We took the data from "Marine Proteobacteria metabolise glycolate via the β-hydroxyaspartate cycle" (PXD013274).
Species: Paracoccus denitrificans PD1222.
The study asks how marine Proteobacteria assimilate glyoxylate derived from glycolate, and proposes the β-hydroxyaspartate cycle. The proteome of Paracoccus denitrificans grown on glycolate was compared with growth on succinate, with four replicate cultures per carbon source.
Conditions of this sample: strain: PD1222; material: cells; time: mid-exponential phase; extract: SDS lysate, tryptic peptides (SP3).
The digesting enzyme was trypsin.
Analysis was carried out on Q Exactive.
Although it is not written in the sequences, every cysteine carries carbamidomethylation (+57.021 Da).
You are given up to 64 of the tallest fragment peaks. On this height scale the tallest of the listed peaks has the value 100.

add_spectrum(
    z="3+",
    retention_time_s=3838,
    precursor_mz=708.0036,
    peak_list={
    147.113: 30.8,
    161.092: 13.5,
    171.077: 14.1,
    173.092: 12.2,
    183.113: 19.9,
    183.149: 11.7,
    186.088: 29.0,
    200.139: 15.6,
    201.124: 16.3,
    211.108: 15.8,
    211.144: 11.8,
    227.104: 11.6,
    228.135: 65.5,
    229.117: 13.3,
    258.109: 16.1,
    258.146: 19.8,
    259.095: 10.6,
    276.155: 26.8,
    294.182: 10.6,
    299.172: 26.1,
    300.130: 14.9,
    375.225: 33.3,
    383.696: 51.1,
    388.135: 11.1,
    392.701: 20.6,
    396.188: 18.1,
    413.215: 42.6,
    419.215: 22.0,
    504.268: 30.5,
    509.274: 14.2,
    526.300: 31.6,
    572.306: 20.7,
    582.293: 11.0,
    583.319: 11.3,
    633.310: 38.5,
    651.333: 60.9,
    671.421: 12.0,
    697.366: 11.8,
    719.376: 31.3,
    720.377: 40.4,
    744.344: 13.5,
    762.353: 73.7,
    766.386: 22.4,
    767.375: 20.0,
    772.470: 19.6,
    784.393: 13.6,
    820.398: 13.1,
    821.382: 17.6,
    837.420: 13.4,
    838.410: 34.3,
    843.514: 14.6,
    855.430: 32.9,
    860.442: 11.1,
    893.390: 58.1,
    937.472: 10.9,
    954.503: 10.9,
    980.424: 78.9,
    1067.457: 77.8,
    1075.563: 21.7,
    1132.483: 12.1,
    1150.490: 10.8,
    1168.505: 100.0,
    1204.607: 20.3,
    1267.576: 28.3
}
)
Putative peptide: INANIGNSAVTSSMEEEVEK [confident, 99%]
Molecular formula: C86H144N24O36S
Monoisotopic mass: 2120.9896 Da
Precursor error: -0.3 ppm
Bonds covered: 18 of 19
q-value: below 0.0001
Protein's organism: Paracoccus denitrificans
Measured neutral mass: 2120.989 Da
Annotation:
- y1 +K, 147.113
- y2 +E, 276.155
- y3 +V, 375.225
- y4 +E, 504.268
- y5 +E, 633.310
- y6 +E, 762.353
- y7 +M, 893.390
- y8 +S, 980.424
- y9 +S, 1067.457
- y10 +T, 1168.505
- y11 +V, 1267.576
- b2 +IN, 228.135
- b3 +A, 299.172
- b4 +N, 413.215
- b5 +I, 526.300
- b6 +G, 583.319
- b7 +N, 697.366
- b8 +S, 784.393
- b9 +A, 855.430
- b10 +V, 954.503
- y2-H2O, 258.146
- y6-H2O, 744.344
- y10-H2O, 1150.490
- b2-NH3, 211.108
- b4-NH3, 396.188
- b5-NH3, 509.274
- b8-H2O, 766.386
- b8-NH3, 767.375
- b9-H2O, 837.420
- b9-NH3, 838.410
- b10-NH3, 937.472
- a2, 200.139
- int VT-H2O, 183.113
- int NA, 186.088
- int VT, 201.124
- int EV, 229.117
- int EE, 259.095
- int NAN, 300.130
- int EEE, 388.135